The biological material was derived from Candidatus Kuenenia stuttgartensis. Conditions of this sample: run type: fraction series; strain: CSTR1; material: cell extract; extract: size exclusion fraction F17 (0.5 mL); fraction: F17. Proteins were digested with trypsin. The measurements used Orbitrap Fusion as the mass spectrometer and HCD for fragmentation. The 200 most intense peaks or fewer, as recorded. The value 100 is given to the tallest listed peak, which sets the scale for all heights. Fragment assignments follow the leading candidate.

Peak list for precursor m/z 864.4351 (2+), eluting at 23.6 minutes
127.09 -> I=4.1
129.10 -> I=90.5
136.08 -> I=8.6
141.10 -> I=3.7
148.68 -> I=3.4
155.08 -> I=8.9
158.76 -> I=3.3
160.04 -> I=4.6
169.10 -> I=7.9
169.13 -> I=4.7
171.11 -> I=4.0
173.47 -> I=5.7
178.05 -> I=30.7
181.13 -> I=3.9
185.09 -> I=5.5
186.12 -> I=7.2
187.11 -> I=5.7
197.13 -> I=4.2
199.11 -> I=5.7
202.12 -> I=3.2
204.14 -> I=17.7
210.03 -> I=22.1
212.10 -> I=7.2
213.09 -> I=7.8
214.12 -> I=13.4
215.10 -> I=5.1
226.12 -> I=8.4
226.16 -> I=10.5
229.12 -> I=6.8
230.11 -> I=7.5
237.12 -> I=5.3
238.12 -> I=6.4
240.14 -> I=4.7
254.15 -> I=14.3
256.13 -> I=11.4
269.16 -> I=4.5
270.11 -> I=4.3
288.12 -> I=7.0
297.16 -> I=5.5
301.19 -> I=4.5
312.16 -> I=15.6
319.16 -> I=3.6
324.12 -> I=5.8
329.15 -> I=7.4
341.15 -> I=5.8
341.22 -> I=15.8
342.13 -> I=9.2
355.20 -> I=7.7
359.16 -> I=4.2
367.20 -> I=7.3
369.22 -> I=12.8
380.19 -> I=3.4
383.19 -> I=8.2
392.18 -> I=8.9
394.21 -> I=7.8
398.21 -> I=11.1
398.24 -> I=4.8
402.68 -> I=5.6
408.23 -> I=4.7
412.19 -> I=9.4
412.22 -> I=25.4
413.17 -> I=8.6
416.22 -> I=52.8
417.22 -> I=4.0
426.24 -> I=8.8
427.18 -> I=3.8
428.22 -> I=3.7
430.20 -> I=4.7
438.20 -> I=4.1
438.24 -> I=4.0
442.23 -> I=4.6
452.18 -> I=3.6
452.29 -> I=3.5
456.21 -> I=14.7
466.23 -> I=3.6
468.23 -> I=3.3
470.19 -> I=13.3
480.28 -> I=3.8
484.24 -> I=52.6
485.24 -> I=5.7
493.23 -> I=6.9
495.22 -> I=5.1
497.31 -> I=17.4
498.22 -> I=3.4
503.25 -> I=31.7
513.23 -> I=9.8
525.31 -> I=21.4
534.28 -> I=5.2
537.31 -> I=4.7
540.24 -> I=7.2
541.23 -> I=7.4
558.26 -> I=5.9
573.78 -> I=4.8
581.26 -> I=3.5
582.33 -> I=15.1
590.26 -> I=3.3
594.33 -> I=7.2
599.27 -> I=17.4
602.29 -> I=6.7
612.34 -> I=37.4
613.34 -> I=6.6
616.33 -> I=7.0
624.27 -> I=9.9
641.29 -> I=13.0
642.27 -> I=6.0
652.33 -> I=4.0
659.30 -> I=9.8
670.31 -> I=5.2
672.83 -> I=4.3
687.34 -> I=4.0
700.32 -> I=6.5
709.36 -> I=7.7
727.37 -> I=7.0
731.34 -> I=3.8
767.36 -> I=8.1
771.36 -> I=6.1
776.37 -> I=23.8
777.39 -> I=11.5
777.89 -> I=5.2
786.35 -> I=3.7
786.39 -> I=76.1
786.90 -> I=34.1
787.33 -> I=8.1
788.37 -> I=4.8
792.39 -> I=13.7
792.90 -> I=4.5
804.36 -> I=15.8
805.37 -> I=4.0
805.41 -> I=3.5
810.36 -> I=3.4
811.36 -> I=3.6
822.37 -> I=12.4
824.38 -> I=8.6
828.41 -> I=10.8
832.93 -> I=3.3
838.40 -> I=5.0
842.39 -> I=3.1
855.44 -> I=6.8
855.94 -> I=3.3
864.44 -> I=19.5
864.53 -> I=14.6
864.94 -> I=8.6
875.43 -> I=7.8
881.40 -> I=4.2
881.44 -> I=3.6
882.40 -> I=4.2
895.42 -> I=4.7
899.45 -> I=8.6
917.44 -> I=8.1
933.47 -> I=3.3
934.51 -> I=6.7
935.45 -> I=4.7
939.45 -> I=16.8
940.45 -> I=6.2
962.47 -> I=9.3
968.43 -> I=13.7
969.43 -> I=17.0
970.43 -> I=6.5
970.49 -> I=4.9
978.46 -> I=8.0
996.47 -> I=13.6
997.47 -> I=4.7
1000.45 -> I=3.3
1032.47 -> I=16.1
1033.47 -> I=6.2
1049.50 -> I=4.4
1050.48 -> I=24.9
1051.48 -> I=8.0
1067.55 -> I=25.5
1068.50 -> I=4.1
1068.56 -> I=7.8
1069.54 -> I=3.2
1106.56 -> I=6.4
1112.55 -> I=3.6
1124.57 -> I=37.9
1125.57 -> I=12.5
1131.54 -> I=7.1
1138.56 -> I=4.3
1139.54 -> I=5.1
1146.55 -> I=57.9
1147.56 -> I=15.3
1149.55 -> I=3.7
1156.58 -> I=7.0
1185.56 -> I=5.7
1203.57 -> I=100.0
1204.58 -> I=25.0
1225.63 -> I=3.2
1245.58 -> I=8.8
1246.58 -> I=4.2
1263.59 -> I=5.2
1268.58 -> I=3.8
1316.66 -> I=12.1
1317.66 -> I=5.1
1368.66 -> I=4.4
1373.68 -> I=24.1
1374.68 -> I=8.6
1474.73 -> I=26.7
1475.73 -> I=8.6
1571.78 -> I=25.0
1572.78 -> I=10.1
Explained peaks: 127.09 is int. GP-28 | 129.10 is a1 | 155.08 is int. GP | 171.11 is int. GL | 185.09 is int. PS | 186.12 is y2-18 | 187.11 is y2-17 | 199.11 is int. PT | 204.14 is y2 | 213.09 is int. PD | 226.16 is a2 | 238.12 is int. PTG-18 | 254.15 is b2 | 256.13 is int. PTG | 270.11 is int. PDG | 319.16 is y3 | 329.15 is int. GPSS | 355.20 is b3 | 369.22 is int. PTGL | 394.21 is b4-18 | 398.21 is y4-18 | 412.22 is b4 | 416.22 is y4 | 417.22 is y4 isotope | 426.24 is int. PTGLG | 497.31 is a5 | 503.25 is y5 | 525.31 is b5 | 573.78 is y11^2+ | 582.33 is b6 | 602.29 is y12^2+ | 616.33 is y6 | 687.34 is y14^2+ | 776.37 is y7 | 777.39 is y16-18^2+ | 777.89 is y16-18^2+ isotope | 786.39 is y16^2+ | 786.90 is y16^2+ isotope | 855.44 is prec-18^2+ | 855.94 is prec-18^2+ isotope | 864.44 is prec^2+ | 864.94 is prec^2+ isotope | 875.43 is y8 | 934.51 is b10-18 | 962.47 is y9 | 1032.47 is y10-17 | 1033.47 is y10-17 isotope | 1049.50 is y10 | 1112.55 is b11 | 1146.55 is y11 | 1147.56 is y11 isotope | 1185.56 is y12-18 | 1203.57 is y12 | 1204.58 is y12 isotope | 1225.63 is b12 | 1316.66 is y13 | 1317.66 is y13 isotope | 1373.68 is y14 | 1374.68 is y14 isotope | 1474.73 is y15 | 1475.73 is y15 isotope | 1571.78 is y16 | 1572.78 is y16 isotope
Top hit: (cam)-VPTGLGPSSVC(cam)LSPDGK
Reliability: medium, 80%